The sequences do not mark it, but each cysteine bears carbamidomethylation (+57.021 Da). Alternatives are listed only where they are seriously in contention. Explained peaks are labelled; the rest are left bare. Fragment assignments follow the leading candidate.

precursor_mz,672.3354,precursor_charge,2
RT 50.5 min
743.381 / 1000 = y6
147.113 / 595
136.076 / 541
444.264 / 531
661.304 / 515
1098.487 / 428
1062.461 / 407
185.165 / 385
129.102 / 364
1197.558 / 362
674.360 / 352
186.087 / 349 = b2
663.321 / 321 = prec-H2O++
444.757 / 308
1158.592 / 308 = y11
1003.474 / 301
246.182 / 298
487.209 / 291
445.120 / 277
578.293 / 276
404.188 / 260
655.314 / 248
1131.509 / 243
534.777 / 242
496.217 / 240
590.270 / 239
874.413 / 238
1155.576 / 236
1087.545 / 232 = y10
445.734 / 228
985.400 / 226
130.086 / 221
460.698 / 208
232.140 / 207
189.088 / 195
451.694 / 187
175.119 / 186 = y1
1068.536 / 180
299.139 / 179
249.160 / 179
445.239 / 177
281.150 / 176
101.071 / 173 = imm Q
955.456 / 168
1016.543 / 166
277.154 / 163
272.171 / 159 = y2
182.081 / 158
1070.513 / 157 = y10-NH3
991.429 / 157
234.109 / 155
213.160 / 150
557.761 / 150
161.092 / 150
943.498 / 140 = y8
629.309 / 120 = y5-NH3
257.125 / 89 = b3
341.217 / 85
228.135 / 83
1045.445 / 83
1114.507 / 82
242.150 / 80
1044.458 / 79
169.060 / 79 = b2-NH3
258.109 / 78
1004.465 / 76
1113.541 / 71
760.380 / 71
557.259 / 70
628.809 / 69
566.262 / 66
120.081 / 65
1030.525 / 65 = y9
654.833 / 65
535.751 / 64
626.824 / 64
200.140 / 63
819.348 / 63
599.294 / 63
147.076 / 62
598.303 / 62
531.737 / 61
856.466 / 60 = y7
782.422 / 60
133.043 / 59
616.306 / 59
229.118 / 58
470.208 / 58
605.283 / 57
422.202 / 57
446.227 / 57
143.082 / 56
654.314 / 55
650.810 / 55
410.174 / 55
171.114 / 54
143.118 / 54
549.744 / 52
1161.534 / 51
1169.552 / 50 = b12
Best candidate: GQAGSSIPSTWPR
Certainty: firm
Modifications: none | Chemical formula: C58H90N18O19 | Theoretical neutral mass: 1342.6630 Da | Error: -5.0 ppm | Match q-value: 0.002 | Protein: 5'-3' exonuclease PLD3 (PLD3, Q8IV08) | Residues: 255-267 | Peptide ends: one end was not made by the enzyme | Order not shown by the fragments: G1-Q2, P8-W11

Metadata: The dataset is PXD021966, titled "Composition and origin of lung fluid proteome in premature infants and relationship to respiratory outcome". Sample species: Homo sapiens. Sample conditions: material: tracheal aspirate; clinical group: intubated premature infant with lung injury. Proteins were digested with trypsin. Instrument used: Q Exactive. Fragmentation used: HCD.